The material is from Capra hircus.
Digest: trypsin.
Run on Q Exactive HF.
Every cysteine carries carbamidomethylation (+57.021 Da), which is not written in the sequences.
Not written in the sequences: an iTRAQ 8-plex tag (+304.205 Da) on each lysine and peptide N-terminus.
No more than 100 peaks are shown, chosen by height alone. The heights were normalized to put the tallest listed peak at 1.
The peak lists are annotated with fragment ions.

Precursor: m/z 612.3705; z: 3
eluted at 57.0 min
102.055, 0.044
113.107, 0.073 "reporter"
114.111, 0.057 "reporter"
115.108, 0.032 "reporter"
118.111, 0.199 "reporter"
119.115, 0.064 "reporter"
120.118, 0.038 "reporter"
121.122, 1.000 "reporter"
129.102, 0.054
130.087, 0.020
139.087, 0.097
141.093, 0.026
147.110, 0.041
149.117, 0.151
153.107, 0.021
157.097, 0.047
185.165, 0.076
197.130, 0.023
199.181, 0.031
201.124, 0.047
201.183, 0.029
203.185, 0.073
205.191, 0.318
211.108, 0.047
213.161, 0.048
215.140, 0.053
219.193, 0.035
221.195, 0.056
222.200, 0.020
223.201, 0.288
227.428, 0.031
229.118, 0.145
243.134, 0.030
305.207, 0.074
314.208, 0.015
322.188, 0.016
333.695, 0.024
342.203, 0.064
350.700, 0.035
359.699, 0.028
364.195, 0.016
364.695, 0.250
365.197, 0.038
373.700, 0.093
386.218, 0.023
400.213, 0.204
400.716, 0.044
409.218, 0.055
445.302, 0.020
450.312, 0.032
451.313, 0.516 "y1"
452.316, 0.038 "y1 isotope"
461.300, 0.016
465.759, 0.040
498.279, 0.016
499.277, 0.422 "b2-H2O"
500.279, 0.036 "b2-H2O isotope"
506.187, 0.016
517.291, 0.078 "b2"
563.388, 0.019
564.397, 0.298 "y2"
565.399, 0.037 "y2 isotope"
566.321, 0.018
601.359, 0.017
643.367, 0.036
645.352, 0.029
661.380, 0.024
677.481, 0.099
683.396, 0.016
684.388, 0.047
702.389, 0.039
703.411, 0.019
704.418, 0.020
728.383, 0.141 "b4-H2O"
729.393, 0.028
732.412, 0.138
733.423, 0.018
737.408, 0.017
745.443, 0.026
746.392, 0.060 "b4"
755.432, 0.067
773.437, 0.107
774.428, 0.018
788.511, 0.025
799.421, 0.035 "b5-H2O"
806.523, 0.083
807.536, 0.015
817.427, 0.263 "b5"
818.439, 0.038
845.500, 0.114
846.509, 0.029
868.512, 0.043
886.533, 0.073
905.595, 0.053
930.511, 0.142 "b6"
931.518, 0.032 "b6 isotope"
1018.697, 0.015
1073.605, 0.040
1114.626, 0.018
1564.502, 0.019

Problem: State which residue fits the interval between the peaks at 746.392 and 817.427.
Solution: The residue matching the gap of 71.035 is alanine (A), residue mass 71.037.

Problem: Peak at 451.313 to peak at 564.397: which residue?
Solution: The step is 113.084; leucine or isoleucine (L/I) has residue mass 113.084 and matches it.

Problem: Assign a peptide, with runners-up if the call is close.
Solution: {"DPTQAIANRLK": "90%", "DPQTAIANRLK": "10%"}

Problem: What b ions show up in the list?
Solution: b2, b4, b5 and b6.

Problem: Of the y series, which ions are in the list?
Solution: y1 and y2.